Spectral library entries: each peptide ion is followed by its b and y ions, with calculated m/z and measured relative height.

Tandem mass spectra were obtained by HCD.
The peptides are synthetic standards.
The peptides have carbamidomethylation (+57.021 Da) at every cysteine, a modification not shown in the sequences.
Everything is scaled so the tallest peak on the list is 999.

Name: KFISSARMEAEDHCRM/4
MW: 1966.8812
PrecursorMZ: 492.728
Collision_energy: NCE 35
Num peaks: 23
150.058 407 y1
276.171 46 b2
302.128 226 y4²⁺
306.159 37 y2
359.642 135 y5²⁺
389.255 20 b3
459.681 43 y7²⁺
466.190 241 y3
498.208 40 y12³⁺
525.774 29 b9²⁺
527.219 184 y13³⁺
561.292 26 b10²⁺
564.913 230 y14³⁺
603.249 261 y4
613.936 129 y15³⁺
625.814 36 b11²⁺
703.292 23 y11²⁺
718.276 62 y5
746.808 188 y12²⁺
790.324 999 y13²⁺
846.866 136 y14²⁺
918.356 20 y7
1178.439 12 y9

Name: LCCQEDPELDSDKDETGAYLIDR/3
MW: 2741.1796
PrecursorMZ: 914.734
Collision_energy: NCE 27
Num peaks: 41
175.119 115 y1
274.122 556 b2
290.146 41 y2
340.192 13 y5²⁺
403.230 38 y3
434.153 145 b3
516.314 49 y4
562.211 59 b4
640.828 62 y11²⁺
679.377 67 y5
691.254 83 b5
698.341 17 y12²⁺
741.857 108 y13²⁺
750.414 26 y6
799.371 117 y14²⁺
806.281 123 b6
807.436 122 y7
853.338 19 b14²⁺
855.913 124 y15²⁺
908.484 109 y8
917.859 15 b15²⁺
920.434 35 y16²⁺
968.960 999 y17²⁺
1026.474 382 y18²⁺
1032.376 40 b8
1037.526 68 y9
1090.995 336 y19²⁺
1145.460 27 b9
1152.553 84 y10
1155.024 204 y20²⁺
1227.028 143 b21²⁺
1235.040 775 y21²⁺
1260.487 12 b10
1280.648 38 y11
1315.055 39 y22²⁺
1395.675 15 y12
1462.546 8 b12
1482.707 37 y13
1597.734 28 y14
1710.818 13 y15
1936.913 23 y17

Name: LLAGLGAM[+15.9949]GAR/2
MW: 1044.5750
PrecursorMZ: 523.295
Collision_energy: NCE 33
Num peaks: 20
175.119 196 y1
227.175 739 b2
261.129 25 y5²⁺
289.639 19 y6²⁺
298.213 189 b3
303.178 52 y3
346.181 95 y7²⁺
355.234 189 b4
374.692 57 y8²⁺
410.211 65 y9²⁺
450.213 75 y4
466.753 58 y10²⁺
468.318 14 b5
521.250 104 y5
578.271 727 y6
691.356 141 y7
748.377 601 y8
800.433 37 b9
819.414 999 y9
932.498 100 y10

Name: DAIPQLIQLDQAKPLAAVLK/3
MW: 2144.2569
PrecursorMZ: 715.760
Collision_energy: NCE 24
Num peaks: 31
147.113 4 y1
187.071 92 b2
260.197 9 y2
300.155 102 b3
356.242 2 y7²⁺
359.265 2 y3
397.208 2 b4
420.289 3 y8²⁺
430.302 3 y4
455.808 1 y9²⁺
501.340 1 y5
519.837 7 y10²⁺
525.267 3 b5
577.351 6 y11²⁺
633.893 8 y12²⁺
638.351 9 b6
697.922 31 y13²⁺
711.476 30 y7
751.435 2 b7
754.464 60 y14²⁺
811.006 93 y15²⁺
839.571 5 y8
875.035 35 y16²⁺
910.608 5 y9
923.562 999 y17²⁺
980.104 10 y18²⁺
1038.667 6 y10
1153.694 7 y11
1266.778 6 y12
1394.837 6 y13
1507.921 1 y14

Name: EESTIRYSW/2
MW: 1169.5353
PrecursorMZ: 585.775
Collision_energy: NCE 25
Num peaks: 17
205.097 617 y1
259.092 302 b2
292.129 360 y2
346.124 37 b3
413.216 46 y6²⁺
447.172 22 b4
455.193 73 y3
456.732 81 y7²⁺
483.730 24 b8²⁺
611.294 722 y4
716.357 80 b6
724.378 463 y5
825.425 304 y6
879.421 88 b7
912.457 999 y7
966.453 244 b8
1041.500 33 y8

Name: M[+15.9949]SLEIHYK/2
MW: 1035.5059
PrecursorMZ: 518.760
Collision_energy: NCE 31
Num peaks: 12
147.113 999 y1
235.075 312 b2
310.176 377 y2
348.159 306 b3
401.727 130 y6²⁺
447.235 426 y3
560.319 356 y4
590.285 141 b5
689.362 617 y5
727.344 175 b6
802.446 490 y6
889.478 375 y7